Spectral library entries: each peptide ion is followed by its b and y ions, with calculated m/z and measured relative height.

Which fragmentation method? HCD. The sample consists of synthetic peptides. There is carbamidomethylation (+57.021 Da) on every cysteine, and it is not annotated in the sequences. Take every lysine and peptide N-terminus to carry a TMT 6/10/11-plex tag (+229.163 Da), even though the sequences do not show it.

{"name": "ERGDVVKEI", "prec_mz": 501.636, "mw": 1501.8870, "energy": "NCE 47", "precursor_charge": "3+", "mass": [132.102,258.161,286.671,344.185,359.213,393.719,443.253,515.314,572.335,618.402,687.362,717.471,786.431,816.539,885.499,988.588], "i": [4,9,3,100,13,8,5,4,2,15,26,6,10,3,11,2], "annotation": ["y1","b2^2","b3^2","b4^2","b1","b5^2","b6^2","b2","b3","y3","b4","y4","b5","y5","b6","y7"]}

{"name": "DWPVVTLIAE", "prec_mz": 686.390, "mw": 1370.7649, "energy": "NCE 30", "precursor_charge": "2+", "mass": [148.060,219.098,332.182,531.276,727.398,826.466,927.514,1040.598,1153.682], "i": [20,57,13,20,57,50,100,87,23], "annotation": ["y1","y2","y3","b2","b4","b5","b6","b7","b8"]}

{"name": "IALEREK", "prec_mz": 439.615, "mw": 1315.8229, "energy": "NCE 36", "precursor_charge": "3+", "mass": [331.213,343.254,376.276,406.763,414.291,487.795,505.318,527.375,656.418], "i": [15,14,100,9,31,13,22,22,12], "annotation": ["y3^2","b1","y1","b5^2","b2","y6^2","y2","b3","b4"]}

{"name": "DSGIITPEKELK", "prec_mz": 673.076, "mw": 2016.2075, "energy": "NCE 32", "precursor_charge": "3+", "mass": [488.334,601.381,602.335,651.905,708.447,715.419,764.935,816.466,837.016], "i": [100,100,50,50,50,50,50,50,50], "annotation": ["y4^2","y6^2","b4","y7^2","y8^2","b5","b10^2","b6","y11^2"]}